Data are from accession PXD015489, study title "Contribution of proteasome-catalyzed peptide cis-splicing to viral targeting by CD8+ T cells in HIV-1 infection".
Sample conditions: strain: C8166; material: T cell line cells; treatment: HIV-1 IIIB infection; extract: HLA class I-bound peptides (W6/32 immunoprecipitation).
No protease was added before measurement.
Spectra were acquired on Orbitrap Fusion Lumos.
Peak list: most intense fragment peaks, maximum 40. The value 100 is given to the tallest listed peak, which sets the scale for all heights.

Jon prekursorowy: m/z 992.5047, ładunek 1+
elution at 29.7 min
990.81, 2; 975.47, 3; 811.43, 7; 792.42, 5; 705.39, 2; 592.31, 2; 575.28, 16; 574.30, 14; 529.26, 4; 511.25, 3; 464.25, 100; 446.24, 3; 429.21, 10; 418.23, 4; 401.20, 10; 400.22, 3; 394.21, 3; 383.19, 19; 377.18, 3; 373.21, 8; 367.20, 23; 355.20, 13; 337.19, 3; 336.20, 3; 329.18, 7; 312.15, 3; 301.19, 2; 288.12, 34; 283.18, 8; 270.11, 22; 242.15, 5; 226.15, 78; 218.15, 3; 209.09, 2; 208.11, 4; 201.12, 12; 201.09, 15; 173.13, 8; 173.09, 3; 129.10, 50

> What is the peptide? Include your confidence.
  AESLQPKGY (secure)

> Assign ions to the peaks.
464.25 y4, 226.15 internal PK, 288.12 b3, 367.20 y3, 383.19 b4-H2O, 575.28 y5-NH3, 201.09 b2, 201.12 internal SL, 401.20 b4, 373.21 a4, 173.13 internal SL-CO, 283.18 internal PKG, 329.18 internal SLQ, 811.43 b8, 242.15 internal LQ, 792.42 y7, 529.26 b5, 511.25 b5-H2O, 173.09 a2, 446.24 y4-H2O, 975.47 parent-NH3, 705.39 y6, 592.31 y5